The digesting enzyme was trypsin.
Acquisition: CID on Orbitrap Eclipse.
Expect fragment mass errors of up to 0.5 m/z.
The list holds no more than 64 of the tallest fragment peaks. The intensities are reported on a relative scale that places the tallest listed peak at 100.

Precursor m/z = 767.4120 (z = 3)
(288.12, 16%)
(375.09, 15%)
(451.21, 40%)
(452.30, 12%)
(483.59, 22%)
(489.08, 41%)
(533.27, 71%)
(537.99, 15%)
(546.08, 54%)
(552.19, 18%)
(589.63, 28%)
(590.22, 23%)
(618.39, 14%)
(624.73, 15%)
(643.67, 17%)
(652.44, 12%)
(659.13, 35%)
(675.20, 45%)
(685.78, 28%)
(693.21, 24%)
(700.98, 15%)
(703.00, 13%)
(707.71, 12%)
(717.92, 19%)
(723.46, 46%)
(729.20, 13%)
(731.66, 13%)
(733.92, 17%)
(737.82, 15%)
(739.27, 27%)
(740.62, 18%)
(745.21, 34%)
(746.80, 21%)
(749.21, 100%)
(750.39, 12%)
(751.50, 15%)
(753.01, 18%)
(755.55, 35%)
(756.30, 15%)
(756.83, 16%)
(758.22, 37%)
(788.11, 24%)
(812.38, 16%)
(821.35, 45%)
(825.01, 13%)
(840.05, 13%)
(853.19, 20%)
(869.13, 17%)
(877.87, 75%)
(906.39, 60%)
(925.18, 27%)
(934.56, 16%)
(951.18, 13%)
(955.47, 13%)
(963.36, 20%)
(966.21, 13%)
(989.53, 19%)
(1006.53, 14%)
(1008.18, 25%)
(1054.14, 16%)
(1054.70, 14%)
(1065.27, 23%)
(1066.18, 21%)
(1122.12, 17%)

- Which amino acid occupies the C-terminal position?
  Arginine, R.

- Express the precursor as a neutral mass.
  A neutral mass of 2299.214 Da follows from (m/z − 1.00728) × 3.

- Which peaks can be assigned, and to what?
    375.09 y3 +SIR
  489.08 y5 +GG
  546.08 y6 +G
  659.13 y7 +L
  788.11 y8 +E
  951.18 y9 +Y
  1008.18 y10 +G
  1122.12 y11 +N
  618.39 y12^2 +L
  853.19 b5
  966.21 b6 +L
  1065.27 b7 +V
  533.27 b7^2
  675.20 b10^2 +LNG
  756.83 b11^2 +Y
  821.35 b12^2 +E
  877.87 b13^2 +L
  906.39 b14^2 +G
  812.38 b12-H2O^2
  288.12 y2 or b3^2
  963.36 b16^2 or y18^2

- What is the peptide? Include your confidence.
  [TMTpro]-AQAYDLVLNGYELGGGSIR
Conf.: firm
Not ruled out: none